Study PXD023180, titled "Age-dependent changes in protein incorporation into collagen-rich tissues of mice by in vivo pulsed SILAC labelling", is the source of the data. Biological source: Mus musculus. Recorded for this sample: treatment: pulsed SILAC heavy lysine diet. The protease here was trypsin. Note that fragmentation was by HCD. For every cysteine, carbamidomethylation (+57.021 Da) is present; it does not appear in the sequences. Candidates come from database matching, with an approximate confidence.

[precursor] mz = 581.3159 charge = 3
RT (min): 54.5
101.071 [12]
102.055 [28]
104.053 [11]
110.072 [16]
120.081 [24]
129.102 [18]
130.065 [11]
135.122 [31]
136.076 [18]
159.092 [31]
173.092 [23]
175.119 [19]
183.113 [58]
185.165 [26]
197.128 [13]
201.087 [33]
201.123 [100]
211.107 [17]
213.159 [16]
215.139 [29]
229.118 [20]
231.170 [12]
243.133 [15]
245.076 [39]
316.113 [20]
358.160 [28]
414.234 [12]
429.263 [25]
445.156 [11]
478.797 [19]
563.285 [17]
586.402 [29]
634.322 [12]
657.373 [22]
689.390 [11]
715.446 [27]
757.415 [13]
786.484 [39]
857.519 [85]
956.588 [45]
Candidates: {"EVAEDELVAAEGLLKR": "99%"}
Chemical formula: C75H128N20O27
Monoisotopic mass: 1740.9258 Da
Precursor error: +0.1 ppm
Matched intensity: 70%
Observed mass: 1740.926 Da
Order not shown by the fragments: E1-V2, A3-E4, D5-L7, G12-K15
Matched peaks:
101.071 [12] ?
102.055 [28] a(1)
104.053 [11] ?
110.072 [16] ?
120.081 [24] ?
129.102 [18] ?
130.065 [11] ?
135.122 [31] ?
136.076 [18] ?
159.092 [31] ?
173.092 [23] internal AE-CO
175.119 [19] y(1)
183.113 [58] ?
185.165 [26] internal LV-CO
197.128 [13] ?
201.087 [33] internal AE
201.123 [100] a(2)
211.107 [17] b(2)-H2O
213.159 [16] internal LV
215.139 [29] internal EL-CO
229.118 [20] b(2)
231.170 [12] ?
243.133 [15] internal EL
245.076 [39] internal ED
316.113 [20] internal AED
358.160 [28] internal DEL
414.234 [12] ?
429.263 [25] y(8)^2
445.156 [11] internal AEDE
478.797 [19] y(9)^2
563.285 [17] ?
586.402 [29] y(5)
634.322 [12] ?
657.373 [22] y(12)^2
689.390 [11] ?
715.446 [27] y(6)
757.415 [13] y(14)^2
786.484 [39] y(7)
857.519 [85] y(8)
956.588 [45] y(9)